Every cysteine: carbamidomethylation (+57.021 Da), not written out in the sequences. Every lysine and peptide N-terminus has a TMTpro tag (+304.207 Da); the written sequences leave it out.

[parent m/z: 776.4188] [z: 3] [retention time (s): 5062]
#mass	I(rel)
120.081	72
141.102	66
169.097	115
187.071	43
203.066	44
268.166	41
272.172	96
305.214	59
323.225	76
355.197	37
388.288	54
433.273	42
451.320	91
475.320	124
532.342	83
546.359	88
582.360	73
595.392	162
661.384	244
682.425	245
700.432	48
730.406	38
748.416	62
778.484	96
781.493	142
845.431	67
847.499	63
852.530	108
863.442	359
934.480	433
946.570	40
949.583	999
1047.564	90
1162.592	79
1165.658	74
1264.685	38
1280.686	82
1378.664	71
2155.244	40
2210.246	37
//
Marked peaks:
y2 +PR: 272.172
y5 +PLL: 595.392
y6 +S: 682.425
y7 +V: 781.493
y8 +A: 852.530
y9 +P: 949.583
y11 +SE: 1165.658
y12 +D: 1280.686
b2 +GL: 475.320
b3 +G: 532.342
b4 +E: 661.384
b5 +S: 748.416
b6 +D: 863.442
b7 +A: 934.480
b8 +L: 1047.564
b9 +D: 1162.592
b11 +SE: 1378.664
b5-H2O: 730.406
b6-H2O: 845.431
internal PA-CO: 141.102
internal PA: 169.097
internal GE: 187.071
internal SD: 203.066
internal PAV: 268.166
internal PAVS: 355.197
cleaved tag: 305.214
Leading candidate: GLGESDALDSEPAVSPLLPR
Estimated confidence: high, 99%
Modified residues: only the fixed ones | Molecular formula: C95[13C]7H168N24[15N]2O35 | Monoisotopic mass: 2326.2341 Da | Explained intensity: 82% | Cleavages seen: 14 of 19 | Measured neutral mass: 2326.235 Da

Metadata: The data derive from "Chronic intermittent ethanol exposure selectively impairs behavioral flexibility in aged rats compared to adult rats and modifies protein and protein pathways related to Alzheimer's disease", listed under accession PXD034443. The biological material was derived from Rattus norvegicus. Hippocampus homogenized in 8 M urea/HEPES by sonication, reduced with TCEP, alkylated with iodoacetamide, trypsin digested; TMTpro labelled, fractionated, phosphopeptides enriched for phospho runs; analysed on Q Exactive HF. The sample: material: hippocampus; time: young adult (8 weeks old at start); tmt mix: ethanol gavage and water gavage rats; fraction: 17. Proteolysis was carried out with trypsin. Instrument: Q Exactive HF.